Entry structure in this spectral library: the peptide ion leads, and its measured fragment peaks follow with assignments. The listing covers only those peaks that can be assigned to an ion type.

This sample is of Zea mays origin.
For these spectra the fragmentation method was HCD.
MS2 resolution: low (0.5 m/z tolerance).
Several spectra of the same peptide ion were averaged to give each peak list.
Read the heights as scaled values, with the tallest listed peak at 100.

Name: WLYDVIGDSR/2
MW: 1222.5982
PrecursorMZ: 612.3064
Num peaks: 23
136.09 11 Imm-Y
175.06 13 y1
245.11 5 y2-NH3
262.08 73 y2
272.16 81 a2
283.08 11 b2-NH3
300.12 25 b2
359.15 6 y3-H2O
417.15 5 y4-NH3
434.12 17 y4
463.24 5 b3
530.11 5 y5-NH3
547.20 35 y5
548.25 7 y5 isotope
561.17 7 b4-NH3
646.27 34 y6
647.33 11 y6 isotope
761.30 35 y7
762.32 11 y7 isotope
924.43 100 y8
925.45 46 y8 isotope
1037.45 21 y9
1038.49 11 y9 isotope
Confidence: 99%

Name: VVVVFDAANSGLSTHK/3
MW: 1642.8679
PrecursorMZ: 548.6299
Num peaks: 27
147.11 7 y1
171.14 100 a2
199.17 62 b2
266.21 5 y2-H2O
284.22 11 y2
298.30 14 b3
385.24 8 y3
472.35 13 y4
493.35 11 y10^2+
550.98 8 y11^2+
585.43 6 y5
615.57 10 y12-H2O^2+
624.55 22 y12^2+
642.42 17 y6
643.45 6 y6 isotope
723.66 7 y14^2+
729.49 20 y7
843.49 29 y8
844.49 14 y8 isotope
914.56 22 y9
985.60 22 y10
986.58 7 y10 isotope
1083.61 6 y11-NH3
1100.59 18 y11
1101.59 14 y11 isotope
1247.66 19 y12
1248.63 12 y12 isotope
Confidence: 99%